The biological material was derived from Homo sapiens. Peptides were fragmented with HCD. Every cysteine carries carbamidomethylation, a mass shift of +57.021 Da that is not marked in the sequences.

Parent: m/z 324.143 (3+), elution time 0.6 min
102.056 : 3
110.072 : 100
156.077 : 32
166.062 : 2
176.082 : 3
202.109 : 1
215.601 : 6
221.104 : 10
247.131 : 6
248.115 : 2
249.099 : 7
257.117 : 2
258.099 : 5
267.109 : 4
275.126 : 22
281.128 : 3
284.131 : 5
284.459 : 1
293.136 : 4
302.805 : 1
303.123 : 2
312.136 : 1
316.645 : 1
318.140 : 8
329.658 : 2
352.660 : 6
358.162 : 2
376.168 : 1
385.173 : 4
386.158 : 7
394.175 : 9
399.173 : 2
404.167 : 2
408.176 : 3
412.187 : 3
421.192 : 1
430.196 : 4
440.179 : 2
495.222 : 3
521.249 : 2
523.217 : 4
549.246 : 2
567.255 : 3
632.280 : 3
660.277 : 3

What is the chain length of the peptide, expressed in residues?
It has 7 residues.

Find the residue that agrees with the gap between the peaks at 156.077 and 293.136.
The difference is 137.059, which corresponds to histidine (H), residue mass 137.059.

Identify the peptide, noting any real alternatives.
HEHHHHH
Certainty: near certain

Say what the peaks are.
156.077 is y1 | 293.136 is y2 | 430.196 is y3 | 215.601 is y3^2+ | 567.255 is y4 | 284.131 is y4^2+ | 352.660 is y5^2+ | 267.109 is b2 | 404.167 is b3 | 408.176 is b6^2+ | 275.126 is y2-H2O | 412.187 is y3-H2O | 549.246 is y4-H2O | 249.099 is b2-H2O | 386.158 is b3-H2O | 523.217 is b4-H2O | 660.277 is b5-H2O | 399.173 is b6-H2O^2+ | 318.140 is parent-H2O^3+ | 102.056 is immonium E | 110.072 is immonium H

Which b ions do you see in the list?
b2, b3 and b6.

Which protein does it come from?
Protein naked cuticle homolog 1 (NKD1, Q969G9), residues 452 to 458 (not unique: other genes encoding it, 1).